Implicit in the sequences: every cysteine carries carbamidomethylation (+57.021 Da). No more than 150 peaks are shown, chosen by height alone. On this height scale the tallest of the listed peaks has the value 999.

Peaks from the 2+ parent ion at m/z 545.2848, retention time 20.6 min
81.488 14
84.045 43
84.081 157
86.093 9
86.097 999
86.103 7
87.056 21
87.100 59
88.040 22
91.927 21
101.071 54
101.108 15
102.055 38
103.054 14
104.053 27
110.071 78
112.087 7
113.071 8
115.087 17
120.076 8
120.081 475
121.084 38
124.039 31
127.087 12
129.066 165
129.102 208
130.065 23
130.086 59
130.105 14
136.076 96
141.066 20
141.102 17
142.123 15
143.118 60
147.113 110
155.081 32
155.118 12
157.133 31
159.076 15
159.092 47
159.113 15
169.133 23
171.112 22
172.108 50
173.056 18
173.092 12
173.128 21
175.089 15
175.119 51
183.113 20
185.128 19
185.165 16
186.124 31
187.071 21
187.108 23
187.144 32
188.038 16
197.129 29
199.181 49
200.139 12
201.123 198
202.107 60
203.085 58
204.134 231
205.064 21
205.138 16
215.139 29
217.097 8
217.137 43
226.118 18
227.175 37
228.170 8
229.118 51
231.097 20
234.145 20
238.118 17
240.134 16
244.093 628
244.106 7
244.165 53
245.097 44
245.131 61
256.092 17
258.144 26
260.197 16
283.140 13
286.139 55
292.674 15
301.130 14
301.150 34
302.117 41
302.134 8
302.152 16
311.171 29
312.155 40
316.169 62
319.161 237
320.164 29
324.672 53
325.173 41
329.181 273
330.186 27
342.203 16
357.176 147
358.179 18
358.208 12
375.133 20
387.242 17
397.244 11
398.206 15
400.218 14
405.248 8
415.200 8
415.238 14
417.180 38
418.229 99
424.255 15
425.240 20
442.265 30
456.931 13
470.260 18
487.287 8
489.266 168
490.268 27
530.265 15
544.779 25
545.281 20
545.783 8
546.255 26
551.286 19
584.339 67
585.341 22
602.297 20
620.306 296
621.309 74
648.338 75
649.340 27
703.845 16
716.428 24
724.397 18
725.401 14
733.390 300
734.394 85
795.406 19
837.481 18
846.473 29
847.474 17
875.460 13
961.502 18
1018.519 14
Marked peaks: 147.113 y1 +K | 204.134 y2 +G | 319.161 y3 +D | 418.229 y4 +V | 489.266 y5 +A | 620.306 y6 +M | 733.390 y7 +I | 846.473 y8 +I | 961.502 y9 +D | 1018.519 y10 +G | 129.066 b2 +AG | 244.093 b3 +D | 357.176 b4 +I | 470.260 b5 +I | 129.102 y1-H2O | 130.086 y1-NH3 | 186.124 y2-H2O | 187.108 y2-NH3 | 301.150 y3-H2O | 400.218 y4-H2O | 602.297 y6-H2O | 101.071 a2 | 329.181 a4 | 442.265 a5 | 545.281 p^2 | 143.118 int(AV-CO) | 171.112 int(AV) | 173.056 int(GD) | 175.089 int(MA-CO) | 199.181 int(II-CO) | 201.123 int(DI-CO) | 203.085 int(MA) | 217.137 int(IM-CO) | 227.175 int(II) | 229.118 int(DI) | 245.131 int(IM) | 286.139 int(GDI) | 302.152 int(MAV) | 316.169 int(IMA) | 342.203 int(DII) | 415.238 int(IMAV) | 417.180 int(MAVD) | 84.081 Imm-K-NH3 | 86.097 Imm-L/I | 88.040 Imm-D | 101.108 Imm-K | 104.053 Imm-M | 87.100 Imm-L/I M+1 | 130.105 y1-H2O M+1 | 205.138 y2 M+1 | 245.097 b3 M+1 | 320.164 y3 M+1 | 330.186 a4 M+1 | 358.179 b4 M+1 | 490.268 y5 M+1 | 545.783 p^2 M+1 | 621.309 y6 M+1 | 734.394 y7 M+1 | 847.474 y8 M+1
Putative IDs:
#1 AGDIIMAVDGK, 99%
Mass error: +1.3 ppm | Matched intensity: 68% | Backbone bonds with an ion: 10 of 10 | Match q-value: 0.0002 | Protein: Carboxyl-protease (COPRO5265_0964, B5Y942) | Measured neutral mass: 1088.555 Da

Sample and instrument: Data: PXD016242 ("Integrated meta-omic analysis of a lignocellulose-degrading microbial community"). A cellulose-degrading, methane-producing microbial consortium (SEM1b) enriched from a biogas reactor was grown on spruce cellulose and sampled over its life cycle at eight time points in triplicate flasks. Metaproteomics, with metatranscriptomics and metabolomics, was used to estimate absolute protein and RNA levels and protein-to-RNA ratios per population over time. The sample: organism: SEM1b microbial consortium (Ruminiclostridium thermocellum, Coprothermobacter proteolyticus, Methanothermobacter thermautotrophicus and others); material: cells from culture; medium: spruce cellulose medium; time: 13 h. The sample was digested using trypsin. Instrument: Q Exactive (fragmentation by HCD).